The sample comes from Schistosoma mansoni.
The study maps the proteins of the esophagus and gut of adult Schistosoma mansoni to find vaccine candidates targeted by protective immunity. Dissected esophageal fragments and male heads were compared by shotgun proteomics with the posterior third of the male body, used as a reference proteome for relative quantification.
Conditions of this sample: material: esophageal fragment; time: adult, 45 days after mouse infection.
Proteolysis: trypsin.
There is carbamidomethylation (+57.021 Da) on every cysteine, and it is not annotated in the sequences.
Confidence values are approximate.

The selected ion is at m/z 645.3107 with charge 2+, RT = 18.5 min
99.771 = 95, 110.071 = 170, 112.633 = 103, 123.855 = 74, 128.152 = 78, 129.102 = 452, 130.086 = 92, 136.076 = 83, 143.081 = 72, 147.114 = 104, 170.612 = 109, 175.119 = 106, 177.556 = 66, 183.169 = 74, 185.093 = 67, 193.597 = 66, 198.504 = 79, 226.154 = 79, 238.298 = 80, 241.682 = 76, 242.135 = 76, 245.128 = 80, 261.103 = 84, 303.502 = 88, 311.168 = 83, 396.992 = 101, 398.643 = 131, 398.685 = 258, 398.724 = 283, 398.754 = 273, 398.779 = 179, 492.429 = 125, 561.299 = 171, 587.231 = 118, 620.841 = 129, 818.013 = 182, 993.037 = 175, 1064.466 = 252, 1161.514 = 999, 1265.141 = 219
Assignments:
| m/z | ion |
|---|---|
| 1161.514 | y9 |
| 129.102 | y1-H2O |
| 1064.466 | y8 |
| 561.299 | y4 |
| 147.114 | y1 |
| 130.086 | y1-NH3 |
| 226.154 | b2 |
Proposed sequence: KPSDWDEREK
ID confidence: 0.90
Chemical formula: C55H84N16O20; Mass error: +1.6 ppm; Intensity explained: 35%; Bonds covered: 4 of 9; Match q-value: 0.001; Protein match: SmIrV1 protein (Q04702); Protein's organism: Schistosoma mansoni; Neutral mass: 1288.607 Da; Order taken from the database: S3-D6, E7-E9